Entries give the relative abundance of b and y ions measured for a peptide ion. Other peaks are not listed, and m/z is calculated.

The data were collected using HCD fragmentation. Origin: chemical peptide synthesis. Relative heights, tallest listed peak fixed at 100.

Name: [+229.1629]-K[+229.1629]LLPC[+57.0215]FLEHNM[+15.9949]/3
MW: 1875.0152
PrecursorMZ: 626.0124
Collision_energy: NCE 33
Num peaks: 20
166.053 8 y1
280.096 25 y2
294.218 9 b1^2+
350.760 33 b2^2+
407.302 78 b3^2+
417.155 18 y3
455.828 2 b4^2+
532.220 4 y8^2+
535.843 26 b5^2+
546.198 4 y4
587.428 4 b1
609.378 52 b6^2+
659.282 2 y5
665.920 43 b7^2+
700.512 4 b2
730.441 100 b8^2+
798.970 9 b9^2+
813.596 14 b3
1063.434 10 y8
1459.875 4 b8

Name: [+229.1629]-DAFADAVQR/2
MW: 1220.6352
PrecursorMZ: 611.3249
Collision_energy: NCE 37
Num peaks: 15
175.119 35 y1
303.178 5 y2
345.197 24 b1
402.246 2 y3
416.234 16 b2
473.283 70 y4
563.303 21 b3
588.310 5 y5
634.340 14 b4
659.347 7 y6
749.367 100 b5
806.416 9 y7
820.404 55 b6
877.453 39 y8
919.472 14 b7

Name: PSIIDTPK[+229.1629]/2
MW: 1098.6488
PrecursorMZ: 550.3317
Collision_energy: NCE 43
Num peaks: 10
185.092 78 b2
298.176 22 b3
376.276 53 y1
411.260 2 b4
473.328 100 y2
526.287 1 b5
574.376 30 y3
689.403 18 y4
802.487 8 y5
1002.603 1 y7

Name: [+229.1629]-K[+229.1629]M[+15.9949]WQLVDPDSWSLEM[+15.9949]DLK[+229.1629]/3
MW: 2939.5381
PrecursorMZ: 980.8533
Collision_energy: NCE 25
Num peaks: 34
376.276 10 y1
489.360 11 y2
524.804 4 b4^2+
540.794 2 y7^2+
581.346 7 b5^2+
604.387 5 y3
630.881 21 b6^2+
633.834 2 y8^2+
688.394 100 b7^2+
751.422 7 y4
783.390 12 y11^2+
794.434 21 b9^2+
837.950 6 b10^2+
840.903 3 y12^2+
880.465 11 y5
890.437 2 y13^2+
930.990 11 b11^2+
974.506 11 b12^2+
993.549 6 y6
1031.048 7 b13^2+
1048.601 1 b4
1080.581 13 y7
1095.569 8 b14^2+
1161.685 1 b5
1169.087 2 b15^2+
1226.600 8 b16^2+
1260.754 5 b6
1266.660 3 y8
1283.142 4 b17^2+
1353.692 8 y9
1375.781 8 b7
1565.772 26 y11
1680.799 4 y12
1779.867 1 y13

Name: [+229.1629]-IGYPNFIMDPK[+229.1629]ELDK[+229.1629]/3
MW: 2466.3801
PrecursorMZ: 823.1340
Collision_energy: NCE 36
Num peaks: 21
343.254 9 b1
376.276 28 y1
400.276 10 b2
491.303 4 y2
563.339 20 b3
594.374 100 y6^2+
604.387 5 y3
651.887 2 y7^2+
660.392 1 b4
717.407 2 y8^2+
733.429 4 y4
773.949 1 y9^2+
774.435 7 b5
847.484 1 y10^2+
921.503 4 b6
953.031 6 y12^2+
1034.587 5 b7
1046.563 2 b14^2+
1063.074 2 y14^2+
1187.740 5 y6
1280.655 12 b9

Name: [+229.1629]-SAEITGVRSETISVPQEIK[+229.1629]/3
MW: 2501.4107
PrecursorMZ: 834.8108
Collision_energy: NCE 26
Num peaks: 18
317.202 30 b1
376.276 100 y1
388.239 15 b2
422.260 7 y5^2+
489.360 46 y2
517.282 48 b3
522.306 11 b8^2+
618.402 33 y3
630.366 33 b4
680.867 9 b11^2+
731.414 20 b5
737.409 9 b12^2+
746.461 15 y4
780.925 39 b13^2+
788.435 30 b6
808.464 9 y12^2+
830.459 15 b14^2+
843.514 85 y5

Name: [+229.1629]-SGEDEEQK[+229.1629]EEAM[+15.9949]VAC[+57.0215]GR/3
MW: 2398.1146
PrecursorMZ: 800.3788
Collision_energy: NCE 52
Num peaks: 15
175.119 54 y1
232.140 36 y2
317.202 33 b1
374.224 17 b2
392.171 15 y3
463.208 19 y4
503.266 31 b3
562.277 22 y5
618.293 100 b4
681.351 9 b8^2+
745.872 5 b9^2+
747.336 32 b5
810.394 7 b10^2+
876.378 26 b6
1004.437 12 b7

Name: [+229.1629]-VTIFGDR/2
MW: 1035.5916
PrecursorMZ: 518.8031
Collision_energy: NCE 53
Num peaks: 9
175.119 100 y1
290.146 5 y2
329.239 44 b1
347.167 6 y3
430.286 56 b2
494.236 5 y4
543.370 9 b3
607.320 3 y5
708.367 2 y6

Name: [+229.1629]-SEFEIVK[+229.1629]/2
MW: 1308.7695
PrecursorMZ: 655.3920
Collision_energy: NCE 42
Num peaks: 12
317.202 24 b1
376.276 63 y1
446.245 38 b2
475.344 34 y2
588.428 23 y3
593.313 25 b3
717.471 11 y4
722.356 100 b4
835.440 41 b5
864.539 10 y5
934.508 19 b6
993.582 6 y6